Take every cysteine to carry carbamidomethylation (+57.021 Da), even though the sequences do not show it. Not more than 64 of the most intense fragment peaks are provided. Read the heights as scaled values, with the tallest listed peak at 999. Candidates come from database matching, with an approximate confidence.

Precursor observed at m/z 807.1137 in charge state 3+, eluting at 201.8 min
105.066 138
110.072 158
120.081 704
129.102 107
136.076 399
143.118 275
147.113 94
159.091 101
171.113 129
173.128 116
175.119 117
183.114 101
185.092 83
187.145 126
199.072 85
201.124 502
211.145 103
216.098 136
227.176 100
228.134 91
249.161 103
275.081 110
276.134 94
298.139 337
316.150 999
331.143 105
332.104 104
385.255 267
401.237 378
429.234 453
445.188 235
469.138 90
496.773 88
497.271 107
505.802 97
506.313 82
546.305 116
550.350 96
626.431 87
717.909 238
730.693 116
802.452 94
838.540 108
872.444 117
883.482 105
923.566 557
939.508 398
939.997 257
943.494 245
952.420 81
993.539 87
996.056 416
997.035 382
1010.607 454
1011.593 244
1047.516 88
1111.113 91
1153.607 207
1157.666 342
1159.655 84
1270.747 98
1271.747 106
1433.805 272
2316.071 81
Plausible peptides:
1) ISDIINCGIYLFSPEALKPLR (99%)
Modifications: only the fixed ones
Chemical formula: C111H179N27O31S
Monoisotopic mass: 2418.2981 Da
Error: +8.7 ppm
Intensity explained: 69%
Cleavages seen: 14 of 20
Protein: Mannose-1-phosphate guanylyltransferase regulatory subunit alpha (GMPPA, Q96IJ6)
Protein's organism: Homo sapiens
Order not fixed by the main ion series: N6-C7, G8-I9, P14-A16, L17-K18, P19-L20
Ions assigned: Imm-F (120.081); Imm-Y (136.076); internal-GI-CO (143.118); internal-GI (171.113); a2 (173.128); y1 (175.119); b2-H2O (183.114); internal-SP (185.092); b2 (201.124); internal-PL (211.145); internal-II (227.176); internal-IN (228.134); internal-NC (275.081); b3-H2O (298.139); b3 (316.150); internal-CGI (331.143); internal-NCG (332.104); y3 (385.255); a4 (401.237); b4 (429.234); internal-INCG (445.188); y9++ (505.802); y5 (626.431); y14++ (802.452); y8 (923.566); y16++ (939.508); y17++ (996.056); y9 (1010.607); y20++ (1153.607); y10 (1157.666); y11 (1270.747); y11 isotope (1271.747); y12 (1433.805)

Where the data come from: The biological source of the sample is Homo sapiens. The peptide ions were fragmented by HCD.